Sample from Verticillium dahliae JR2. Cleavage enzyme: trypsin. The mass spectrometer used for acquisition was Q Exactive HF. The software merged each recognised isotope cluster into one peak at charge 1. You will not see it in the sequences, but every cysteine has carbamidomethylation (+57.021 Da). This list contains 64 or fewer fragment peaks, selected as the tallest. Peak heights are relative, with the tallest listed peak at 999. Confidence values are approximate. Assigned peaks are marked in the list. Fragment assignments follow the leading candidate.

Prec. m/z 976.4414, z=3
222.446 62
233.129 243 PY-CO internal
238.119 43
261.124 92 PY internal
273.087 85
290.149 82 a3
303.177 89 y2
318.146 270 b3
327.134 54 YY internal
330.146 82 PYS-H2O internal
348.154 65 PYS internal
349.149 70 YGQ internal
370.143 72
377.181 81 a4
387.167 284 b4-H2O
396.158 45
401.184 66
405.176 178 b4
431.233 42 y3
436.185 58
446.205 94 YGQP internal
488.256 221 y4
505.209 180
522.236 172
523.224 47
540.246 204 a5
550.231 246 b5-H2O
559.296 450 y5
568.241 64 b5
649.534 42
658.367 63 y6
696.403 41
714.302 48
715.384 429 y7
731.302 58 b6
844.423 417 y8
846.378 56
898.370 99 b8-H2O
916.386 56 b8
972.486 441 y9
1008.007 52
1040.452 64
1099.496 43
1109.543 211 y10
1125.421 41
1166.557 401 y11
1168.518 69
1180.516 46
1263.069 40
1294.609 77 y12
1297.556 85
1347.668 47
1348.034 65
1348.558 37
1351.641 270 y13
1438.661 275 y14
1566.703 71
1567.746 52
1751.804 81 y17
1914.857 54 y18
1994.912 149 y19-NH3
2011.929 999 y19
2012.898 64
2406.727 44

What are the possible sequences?
- GPYSYYGQPYGQQSGQGHQEGVAGQQR (confidence 0.99)